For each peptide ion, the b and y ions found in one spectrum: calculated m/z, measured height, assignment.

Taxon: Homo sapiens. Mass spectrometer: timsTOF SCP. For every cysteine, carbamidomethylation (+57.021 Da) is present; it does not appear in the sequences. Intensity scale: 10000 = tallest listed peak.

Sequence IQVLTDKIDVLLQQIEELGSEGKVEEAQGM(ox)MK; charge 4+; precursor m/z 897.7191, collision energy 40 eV
242.150 8638 <b2+>
341.218 9600 <b3+>
454.302 6641 <b4+>
470.199 8638 <y8++>
555.350 8560 <b5+>
563.329 7119 <b10++>
619.871 5679 <b11++>
670.377 7520 <b6+>
676.413 10000 <b12++>
681.306 6401 <y6+>
740.443 8799 <b13++>
748.840 9521 <y14++>
804.472 6641 <b14++>
805.382 6318 <y15++>
810.348 5601 <y7+>
925.535 4080 <b16++>
934.424 6318 <y17++>
939.391 7041 <y8+>
990.057 6958 <b17++>
990.966 7119 <y18++>
1038.459 2561 <y9+>
1054.996 5840 <y19++>
1119.025 7358 <y20++>
1223.576 6079 <y11+>
1238.735 5439 <b11+>
1389.760 1680 <b25++>

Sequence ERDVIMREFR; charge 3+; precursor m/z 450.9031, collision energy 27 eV
322.187 5327 <y2+>
369.689 2336 <y5++>
401.178 1714 <b3+>
426.231 3333 <y6++>
450.740 3457 <b7++>
451.230 10000 <y3+>
475.766 3645 <y7++>
500.246 6104 <b4+>
515.261 7197 <b8++>
533.279 3613 <y8++>
588.795 4392 <b9++>
607.331 2305 <y4+>
613.330 1869 <b5+>
738.372 2524 <y5+>
900.472 312 <b7+>

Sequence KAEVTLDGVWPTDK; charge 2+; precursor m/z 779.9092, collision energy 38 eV
262.140 6318 <y2+>
460.240 2452 <y4+>
529.298 6040 <b5+>
642.382 3962 <b6+>
646.320 5376 <y5+>
745.388 9434 <y6+>
757.409 10000 <b7+>
802.409 6416 <y7+>
913.499 7266 <b9+>
1030.520 5566 <y9+>
1131.568 849 <y10+>
1230.636 7266 <y11+>

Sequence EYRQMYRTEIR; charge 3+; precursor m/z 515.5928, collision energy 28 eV
259.650 9043 <y4++>
288.203 6226 <y2+>
289.140 6528 <b4++>
337.701 6587 <y5++>
417.246 7603 <y3+>
449.214 2515 <b3+>
484.753 10000 <y7++>
514.243 5747 <b7++>
518.293 8022 <y4+>
548.782 8921 <y8++>
577.273 2634 <b4+>
629.288 5630 <b9++>
685.830 8564 <b10++>
708.313 5029 <b5+>

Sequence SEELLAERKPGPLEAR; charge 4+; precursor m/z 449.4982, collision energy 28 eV
246.156 6792 <y2+>
370.208 7559 <y7++>
375.199 2061 <y3+>
488.283 4885 <y4+>
576.828 5420 <y10++>
585.336 5112 <y5+>
612.346 8398 <y11++>
642.357 5112 <y6+>
668.888 6562 <y12++>
725.430 9312 <y13++>
739.410 5498 <y7+>
867.505 10000 <y8+>